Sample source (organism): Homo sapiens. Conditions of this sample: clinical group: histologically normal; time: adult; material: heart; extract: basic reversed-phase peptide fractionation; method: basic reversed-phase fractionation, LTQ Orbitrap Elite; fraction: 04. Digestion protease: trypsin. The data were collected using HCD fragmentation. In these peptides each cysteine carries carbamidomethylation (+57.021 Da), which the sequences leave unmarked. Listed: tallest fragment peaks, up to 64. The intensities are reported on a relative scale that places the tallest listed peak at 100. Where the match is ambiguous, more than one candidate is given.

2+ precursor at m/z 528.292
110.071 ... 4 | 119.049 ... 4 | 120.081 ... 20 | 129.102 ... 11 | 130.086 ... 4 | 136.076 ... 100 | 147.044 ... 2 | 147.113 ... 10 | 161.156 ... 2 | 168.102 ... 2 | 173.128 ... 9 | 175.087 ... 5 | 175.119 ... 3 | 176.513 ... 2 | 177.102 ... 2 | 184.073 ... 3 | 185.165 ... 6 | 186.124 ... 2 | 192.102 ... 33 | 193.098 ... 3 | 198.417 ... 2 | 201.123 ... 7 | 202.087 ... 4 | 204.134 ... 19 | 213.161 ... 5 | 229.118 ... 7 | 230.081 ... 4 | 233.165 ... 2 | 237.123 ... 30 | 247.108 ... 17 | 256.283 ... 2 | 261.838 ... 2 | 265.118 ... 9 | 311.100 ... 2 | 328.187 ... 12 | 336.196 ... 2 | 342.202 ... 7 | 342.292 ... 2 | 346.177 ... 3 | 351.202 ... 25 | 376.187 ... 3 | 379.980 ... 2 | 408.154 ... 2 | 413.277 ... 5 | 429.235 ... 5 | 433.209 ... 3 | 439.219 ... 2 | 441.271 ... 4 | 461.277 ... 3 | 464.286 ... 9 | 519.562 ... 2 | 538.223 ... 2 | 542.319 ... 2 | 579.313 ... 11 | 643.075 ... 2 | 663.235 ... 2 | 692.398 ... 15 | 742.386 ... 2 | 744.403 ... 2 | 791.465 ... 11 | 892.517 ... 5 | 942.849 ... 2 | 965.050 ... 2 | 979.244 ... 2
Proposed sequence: YTVIN(deam)LFGK
Posterior probability: 99%
Backbone bonds with an ion: 8 of 8
Protein's organism: Homo sapiens
Measured neutral mass: 1054.569 Da
Residues whose order the peaks leave open: none
Marked peaks: 120.081 -> immonium F; 129.102 -> y(1)-H2O; 130.086 -> y(1)-NH3; 136.076 -> immonium Y; 147.113 -> y(1); 173.128 -> int(TV-CO); 185.165 -> int(VI-CO); 186.124 -> y(2)-H2O; 201.123 -> int(TV); 204.134 -> y(2); 213.161 -> int(VI); 229.118 -> int(IN(deam)); 237.123 -> a(2); 247.108 -> b(2)-H2O; 265.118 -> b(2); 328.187 -> int(VIN(deam)); 336.196 -> a(3); 342.202 -> int(IN(deam)L); 346.177 -> b(3)-H2O; 351.202 -> y(3); 376.187 -> int(N(deam)LF); 429.235 -> int(TVIN(deam)); 433.209 -> int(N(deam)LFG); 441.271 -> int(VIN(deam)L); 464.286 -> y(4); 579.313 -> y(5); 692.398 -> y(6); 791.465 -> y(7); 892.517 -> y(8)